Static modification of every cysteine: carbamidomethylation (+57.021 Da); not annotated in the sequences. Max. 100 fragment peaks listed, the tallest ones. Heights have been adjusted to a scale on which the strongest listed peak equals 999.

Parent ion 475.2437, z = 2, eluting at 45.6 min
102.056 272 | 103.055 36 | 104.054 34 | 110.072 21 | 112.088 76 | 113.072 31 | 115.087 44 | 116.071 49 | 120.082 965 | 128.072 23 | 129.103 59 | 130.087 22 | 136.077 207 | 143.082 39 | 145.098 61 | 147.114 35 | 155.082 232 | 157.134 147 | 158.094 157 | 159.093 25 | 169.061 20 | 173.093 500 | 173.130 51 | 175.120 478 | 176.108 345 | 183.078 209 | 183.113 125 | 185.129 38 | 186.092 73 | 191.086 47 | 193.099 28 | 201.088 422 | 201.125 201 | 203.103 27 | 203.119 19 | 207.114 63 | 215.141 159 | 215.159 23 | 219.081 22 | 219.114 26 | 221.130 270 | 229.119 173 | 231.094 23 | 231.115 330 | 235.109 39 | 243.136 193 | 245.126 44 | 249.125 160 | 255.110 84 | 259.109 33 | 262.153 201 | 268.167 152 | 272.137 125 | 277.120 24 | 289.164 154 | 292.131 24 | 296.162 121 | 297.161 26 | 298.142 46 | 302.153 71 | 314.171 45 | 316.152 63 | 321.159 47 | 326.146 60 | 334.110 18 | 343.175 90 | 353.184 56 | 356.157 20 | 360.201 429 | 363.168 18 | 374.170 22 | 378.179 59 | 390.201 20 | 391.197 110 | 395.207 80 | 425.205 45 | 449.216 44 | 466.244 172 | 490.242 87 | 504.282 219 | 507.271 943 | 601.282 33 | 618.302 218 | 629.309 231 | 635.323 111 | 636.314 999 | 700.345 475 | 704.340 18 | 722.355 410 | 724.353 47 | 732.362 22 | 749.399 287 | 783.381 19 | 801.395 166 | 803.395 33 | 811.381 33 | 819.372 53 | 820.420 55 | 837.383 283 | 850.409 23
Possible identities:
1) EAIEFANR (prob. 99%)
Modifications: none | Chemical formula: C41H64N12O14 | Explained intensity: 53% | Backbone bonds with an ion: 6 of 7 | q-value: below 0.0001 | Taxon: Candida albicans | Residues whose order the peaks leave open: E1-A2
Fragment assignments:
- 636.314: y5
- 120.082: immonium F
- 507.271: y4
- 173.093: a2
- 175.120: y1
- 360.201: y3
- 201.088: b2
- 749.399: y6
- 102.056: a1
- 618.302: y5-H2O
- 183.078: b2-H2O
- 243.136: int IE
- 249.125: int EF-CO
- 215.141: int IE-CO
- 158.094: y1-NH3
- 289.164: y2
- 157.134: int AI-CO
- 272.137: y2-NH3
- 296.162: b3-H2O
- 343.175: y3-NH3
- 490.242: y4-NH3
- 112.088: immonium R-NH3
- 314.171: b3
- 425.205: b4-H2O
- 185.129: int AI
- 259.109: int EF-H2O
- 219.114: int FA
- 277.120: int EF
Probable second peptide in the scan: LDSMLESR (2+, m/z 475.74): b2 229.119, y2 262.153, b3 316.152, y3 391.197, y4 504.282, y5 635.323, y6 722.355, y7 837.383

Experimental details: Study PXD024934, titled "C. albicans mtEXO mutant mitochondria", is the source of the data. This sample is of Candida albicans origin. Recorded for this sample: material: isolated mitochondria; extract: FASP trypsin digest. Digestion protease: trypsin. Note that the data were acquired on LTQ Orbitrap Elite with HCD fragmentation.